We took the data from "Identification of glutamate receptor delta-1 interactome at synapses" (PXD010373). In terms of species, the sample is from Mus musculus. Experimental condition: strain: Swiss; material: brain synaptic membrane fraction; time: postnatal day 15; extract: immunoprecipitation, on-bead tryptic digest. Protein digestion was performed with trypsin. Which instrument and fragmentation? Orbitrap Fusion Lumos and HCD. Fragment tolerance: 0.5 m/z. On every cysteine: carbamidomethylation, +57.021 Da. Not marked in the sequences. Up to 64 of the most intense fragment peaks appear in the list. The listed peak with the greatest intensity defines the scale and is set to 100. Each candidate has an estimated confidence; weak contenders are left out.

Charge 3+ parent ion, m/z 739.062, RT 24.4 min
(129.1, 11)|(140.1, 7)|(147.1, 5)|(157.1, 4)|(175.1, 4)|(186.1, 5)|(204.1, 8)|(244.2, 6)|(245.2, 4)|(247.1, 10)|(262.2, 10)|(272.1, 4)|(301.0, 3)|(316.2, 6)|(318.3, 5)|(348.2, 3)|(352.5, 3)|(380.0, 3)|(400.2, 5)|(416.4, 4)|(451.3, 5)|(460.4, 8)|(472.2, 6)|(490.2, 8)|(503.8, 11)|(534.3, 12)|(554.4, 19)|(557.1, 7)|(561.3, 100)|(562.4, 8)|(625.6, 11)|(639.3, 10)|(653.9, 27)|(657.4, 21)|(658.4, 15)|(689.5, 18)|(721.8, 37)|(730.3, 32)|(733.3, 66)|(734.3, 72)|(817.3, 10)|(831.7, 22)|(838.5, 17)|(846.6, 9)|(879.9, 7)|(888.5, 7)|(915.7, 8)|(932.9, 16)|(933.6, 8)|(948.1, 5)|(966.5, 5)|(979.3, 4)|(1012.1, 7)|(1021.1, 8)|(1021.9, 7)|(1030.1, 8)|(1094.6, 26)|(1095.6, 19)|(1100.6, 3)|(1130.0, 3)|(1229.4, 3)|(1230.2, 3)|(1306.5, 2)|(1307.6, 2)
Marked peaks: 175.1 is y1+, 416.4 is y3+, 838.5 is y7+, 966.5 is y8+, 1094.6 is y9+, 1030.1 is y18++, 400.2 is b3+, 503.8 is b9++, 561.3 is b10++, 625.6 is b11++, 689.5 is b12++, 554.4 is b5-H2O+, 1012.1 is b18-H2O++, 129.1 is a1+, 1021.1 is b18++ or y18-H2O++, 733.3 is precursor-H2O+++, 1095.6 is y9+ iso1
Candidate sequences:
  RRSTAPLHSDQQPVPEQLR	very strong
Modified residues: none | Share of listed intensity explained: 42% | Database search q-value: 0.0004 | Source protein: Diacylglycerol kinase zeta (Dgkz, Q80UP3) | Neutral mass: 2214.164 Da